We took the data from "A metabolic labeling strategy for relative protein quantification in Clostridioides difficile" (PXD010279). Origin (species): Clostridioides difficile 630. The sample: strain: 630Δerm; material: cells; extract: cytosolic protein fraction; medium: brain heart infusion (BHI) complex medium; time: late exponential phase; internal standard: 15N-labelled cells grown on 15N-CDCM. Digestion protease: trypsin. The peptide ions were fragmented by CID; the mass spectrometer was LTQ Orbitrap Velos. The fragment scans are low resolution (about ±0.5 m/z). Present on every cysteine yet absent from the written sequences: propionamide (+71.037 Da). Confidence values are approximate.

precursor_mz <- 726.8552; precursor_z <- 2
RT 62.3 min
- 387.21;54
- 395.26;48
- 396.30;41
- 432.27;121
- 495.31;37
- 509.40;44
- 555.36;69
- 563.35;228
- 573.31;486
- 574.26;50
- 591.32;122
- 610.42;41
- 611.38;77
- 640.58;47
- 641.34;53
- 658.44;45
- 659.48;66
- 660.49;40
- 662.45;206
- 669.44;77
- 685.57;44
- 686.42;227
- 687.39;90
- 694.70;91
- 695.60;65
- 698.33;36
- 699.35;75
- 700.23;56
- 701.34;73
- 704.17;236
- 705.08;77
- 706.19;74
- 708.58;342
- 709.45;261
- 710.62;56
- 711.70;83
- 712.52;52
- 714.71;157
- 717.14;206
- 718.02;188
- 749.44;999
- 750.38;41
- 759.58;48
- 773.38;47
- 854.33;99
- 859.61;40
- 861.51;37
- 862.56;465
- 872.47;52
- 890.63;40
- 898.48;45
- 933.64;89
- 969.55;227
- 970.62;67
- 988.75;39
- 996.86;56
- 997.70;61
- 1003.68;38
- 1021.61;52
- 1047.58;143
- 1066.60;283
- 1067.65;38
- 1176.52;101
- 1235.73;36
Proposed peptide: EFENAISVMDVAK - 99%
Chemical formula: C63H101N15O22S
Monoisotopic mass: 1451.6966 Da
Share of listed intensity explained: 45%
Protein: Threonine--tRNA ligase (thrS, Q189B8)
Species: Clostridioides difficile
Fragment assignments: 432.27 -> y4; 563.35 -> y5; 573.31 -> b5-18; 591.32 -> b5; 662.45 -> y6; 686.42 -> b6-18; 749.44 -> y7; 750.38 -> y7 M+1; 773.38 -> b7-18; 862.56 -> y8; 872.47 -> b8-18; 933.64 -> y9; 1021.61 -> b9; 1047.58 -> y10; 1176.52 -> y11; 1235.73 -> b11